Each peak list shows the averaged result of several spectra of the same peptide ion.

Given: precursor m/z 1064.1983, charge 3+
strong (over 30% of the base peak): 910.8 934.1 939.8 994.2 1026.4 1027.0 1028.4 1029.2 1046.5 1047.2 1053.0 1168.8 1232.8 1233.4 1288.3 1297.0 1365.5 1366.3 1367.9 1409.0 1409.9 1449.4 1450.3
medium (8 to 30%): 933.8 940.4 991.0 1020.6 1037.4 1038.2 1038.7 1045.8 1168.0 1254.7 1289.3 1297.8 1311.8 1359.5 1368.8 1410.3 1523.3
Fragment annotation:
910.8 → y22^3+
934.1 → y15^2+
939.8 → y23^3+
991.0 → y16^2+
994.2 → y24^3+
1026.4 → y25^3+
1038.7 → b18-H2O^2+
1168.0 → y19^2+
1232.8 → y20^2+
1254.7 → b21^2+
1297.0 → y21^2+
1365.5 → y22^2+
1367.9 → b23^2+
1409.0 → y23^2+
1449.4 → b24^2+
Likeliest peptide: NPYSHQENLQLNQEVEAVREELLYFK
Match confidence: good, 90%
Modified residues: none; Matched intensity: 45%; Cleavages seen: 12 of 25; Protein match: N-acetyltaurine hydrolase (Pter, Q63530); Taxon: Rattus norvegicus; Order taken from the database: N8-Q10, N12-E21, F25-K26

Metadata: Material from Rattus norvegicus was analysed. Precursor fragmentation: CID. Expect fragment mass errors of up to 0.5 m/z.